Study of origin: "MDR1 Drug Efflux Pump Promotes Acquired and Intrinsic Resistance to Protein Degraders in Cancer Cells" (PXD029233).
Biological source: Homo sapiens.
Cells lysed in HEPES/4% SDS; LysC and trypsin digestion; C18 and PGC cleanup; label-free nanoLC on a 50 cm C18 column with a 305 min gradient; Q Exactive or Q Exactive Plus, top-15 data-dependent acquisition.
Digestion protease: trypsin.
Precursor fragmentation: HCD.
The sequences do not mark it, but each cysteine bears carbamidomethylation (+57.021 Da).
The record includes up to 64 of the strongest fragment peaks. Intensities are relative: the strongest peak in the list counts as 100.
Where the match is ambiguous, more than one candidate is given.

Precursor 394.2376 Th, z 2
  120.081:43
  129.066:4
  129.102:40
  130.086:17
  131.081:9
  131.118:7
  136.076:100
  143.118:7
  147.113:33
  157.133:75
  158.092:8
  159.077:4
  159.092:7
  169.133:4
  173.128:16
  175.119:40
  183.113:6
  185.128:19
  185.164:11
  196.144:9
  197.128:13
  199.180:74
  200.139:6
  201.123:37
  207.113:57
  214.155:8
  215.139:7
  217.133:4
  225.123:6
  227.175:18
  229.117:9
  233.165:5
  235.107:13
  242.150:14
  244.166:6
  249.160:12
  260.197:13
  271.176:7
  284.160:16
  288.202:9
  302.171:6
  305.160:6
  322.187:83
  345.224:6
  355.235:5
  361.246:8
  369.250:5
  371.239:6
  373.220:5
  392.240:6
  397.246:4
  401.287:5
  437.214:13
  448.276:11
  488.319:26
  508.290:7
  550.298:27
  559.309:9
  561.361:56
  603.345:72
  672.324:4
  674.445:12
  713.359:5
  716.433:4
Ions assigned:
157.13: a2
603.35: y5
175.12: y1
488.32: y4
185.13: b2
288.20: y2
158.09: y1-NH3
271.18: y2-NH3
401.29: y3
716.43: y6
Shortlist:
#1 ALDSILR (confidence 0.85)
#2 something unlisted (confidence 0.15)
Mods: none | Chemical formula: C34H62N10O11 | Monoisotopic mass: 786.4600 Da | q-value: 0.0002 | Residues the ladder does not order: none